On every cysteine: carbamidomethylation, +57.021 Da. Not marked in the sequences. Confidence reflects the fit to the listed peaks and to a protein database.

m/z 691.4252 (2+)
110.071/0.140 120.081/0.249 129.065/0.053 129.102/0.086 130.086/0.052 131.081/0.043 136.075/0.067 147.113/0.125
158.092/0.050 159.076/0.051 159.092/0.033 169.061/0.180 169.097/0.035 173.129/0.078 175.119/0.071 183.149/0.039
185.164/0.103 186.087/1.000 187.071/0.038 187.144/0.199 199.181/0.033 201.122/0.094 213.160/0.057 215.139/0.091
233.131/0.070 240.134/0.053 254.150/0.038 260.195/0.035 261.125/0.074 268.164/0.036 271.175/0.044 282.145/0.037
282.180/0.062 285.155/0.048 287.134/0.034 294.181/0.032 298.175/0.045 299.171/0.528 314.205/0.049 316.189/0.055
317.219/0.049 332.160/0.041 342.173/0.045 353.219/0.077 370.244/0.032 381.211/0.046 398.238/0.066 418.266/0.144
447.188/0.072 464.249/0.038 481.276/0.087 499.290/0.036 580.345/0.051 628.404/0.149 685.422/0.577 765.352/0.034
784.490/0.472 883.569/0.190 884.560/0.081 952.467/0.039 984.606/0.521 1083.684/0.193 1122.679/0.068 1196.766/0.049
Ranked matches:
  GQLVTVVGPITGLK (confident, 99%)
Elemental formula: C63H112N16O18
Theoretical neutral mass: 1380.8341 Da
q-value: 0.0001
Order not fixed by the main ion series: G1-Q2, P9-I10
Fragment matches:
129.10 → y_1-H2O
130.09 → y_1-NH3
131.08 → internal-TG-CO
147.11 → y_1
158.09 → a_2
159.08 → internal-TG
169.06 → b_2-NH3
173.13 → internal-VT-CO
185.16 → internal-LV-CO
186.09 → b_2
187.14 → internal-IT-CO
201.12 → internal-VT
213.16 → internal-LV
215.14 → internal-IT
254.15 → internal-VGP
260.20 → y_2
268.16 → internal-GPI
271.18 → a_3
282.15 → b_3-NH3
299.17 → b_3
314.21 → internal-LVT
317.22 → y_3
353.22 → internal-VVGP
370.24 → a_4
381.21 → b_4-NH3
398.24 → b_4
418.27 → y_4
481.28 → b_5-H2O
499.29 → b_5
580.35 → b_6-H2O
628.40 → y_6
685.42 → y_7
784.49 → y_8
883.57 → y_9
984.61 → y_10
1083.68 → y_11
1196.77 → y_12

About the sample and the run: Protein cleavage by trypsin. Fragmentation by HCD; spectra measured on Q Exactive.